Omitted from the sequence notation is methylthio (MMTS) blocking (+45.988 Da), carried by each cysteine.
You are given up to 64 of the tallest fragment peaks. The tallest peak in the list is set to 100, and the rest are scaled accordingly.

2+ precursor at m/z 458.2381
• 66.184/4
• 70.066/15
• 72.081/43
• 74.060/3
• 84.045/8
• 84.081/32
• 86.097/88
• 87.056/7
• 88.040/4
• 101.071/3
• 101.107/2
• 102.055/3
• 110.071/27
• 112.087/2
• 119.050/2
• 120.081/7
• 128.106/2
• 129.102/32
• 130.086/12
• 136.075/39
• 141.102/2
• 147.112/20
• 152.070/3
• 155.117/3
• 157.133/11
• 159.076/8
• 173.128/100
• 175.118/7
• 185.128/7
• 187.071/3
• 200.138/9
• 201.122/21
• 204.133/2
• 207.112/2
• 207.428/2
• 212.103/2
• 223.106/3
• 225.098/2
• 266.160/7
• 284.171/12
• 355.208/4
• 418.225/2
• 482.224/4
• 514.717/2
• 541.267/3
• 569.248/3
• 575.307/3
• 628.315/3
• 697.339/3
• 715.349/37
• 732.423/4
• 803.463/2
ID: SLSSWAHK
How sure: near certain
Modifications: none | Molecular formula: C41H62N12O12 | Monoisotopic mass: 914.4610 Da | Precursor error: +0.7 ppm | Share of listed intensity explained: 63% | Bonds covered: 5 of 7 | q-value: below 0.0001 | Observed mass: 914.462 Da
Annotation: 84.081 immonium K-NH3, 86.097 immonium L/I, 101.107 immonium K, 110.071 immonium H, 129.102 y1-H2O, 130.086 y1-NH3, 147.112 y1, 173.128 a2, 201.122 b2, 266.160 y2-H2O, 284.171 y2, 355.208 y3, 628.315 y5, 697.339 y6-H2O, 715.349 y6

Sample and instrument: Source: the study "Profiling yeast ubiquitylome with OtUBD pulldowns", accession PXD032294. Species of origin: Saccharomyces cerevisiae. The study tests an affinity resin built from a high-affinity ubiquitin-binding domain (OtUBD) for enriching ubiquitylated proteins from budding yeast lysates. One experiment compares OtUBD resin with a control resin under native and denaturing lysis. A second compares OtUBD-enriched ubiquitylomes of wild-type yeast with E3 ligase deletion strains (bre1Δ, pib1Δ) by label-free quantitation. Sample details: material: whole cell lysate, affinity pulldown eluate; medium: YPD; time: mid-exponential phase. Proteins were subjected to digestion with trypsin. The mass spectrometer used for acquisition was Q Exactive.